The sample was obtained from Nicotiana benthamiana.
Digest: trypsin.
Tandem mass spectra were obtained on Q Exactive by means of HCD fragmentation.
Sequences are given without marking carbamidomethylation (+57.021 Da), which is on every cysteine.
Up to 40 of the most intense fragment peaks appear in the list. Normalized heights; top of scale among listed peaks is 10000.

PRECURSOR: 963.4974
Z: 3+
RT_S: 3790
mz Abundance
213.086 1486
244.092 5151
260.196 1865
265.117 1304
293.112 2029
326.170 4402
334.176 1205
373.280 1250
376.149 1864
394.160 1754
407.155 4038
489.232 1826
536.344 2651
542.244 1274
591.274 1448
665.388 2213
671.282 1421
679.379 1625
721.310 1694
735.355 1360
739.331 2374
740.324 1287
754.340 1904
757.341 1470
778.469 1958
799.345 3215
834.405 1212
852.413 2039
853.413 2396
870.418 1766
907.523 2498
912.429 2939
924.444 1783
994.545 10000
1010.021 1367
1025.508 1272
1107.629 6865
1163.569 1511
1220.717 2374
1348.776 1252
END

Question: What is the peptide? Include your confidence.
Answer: YETLSYLPDLSEEQLLSEIEYLLK
Assignment confidence: 99%
Lower-ranked matches: none in contention

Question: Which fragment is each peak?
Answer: internal PD at 213.086, y2 at 260.196, a2 at 265.117, b2 at 293.112, internal LPD at 326.170, y3 at 373.280, b3-H2O at 376.149, b3 at 394.160, b4-H2O at 489.232, y4 at 536.344, internal PDLSE at 542.244, y5 at 665.388, b6-H2O at 739.331, b6 at 757.341, y6 at 778.469, b7-H2O at 852.413, b7 at 870.418, y7 at 907.523, y8 at 994.545, y17++ at 1010.021, y9 at 1107.629, y10 at 1220.717, y11 at 1348.776

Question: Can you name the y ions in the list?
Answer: y2, y3, y4, y5, y6, y7, y8, y9, y10, y11 and y17.

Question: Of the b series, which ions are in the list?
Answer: b2, b3, b6 and b7.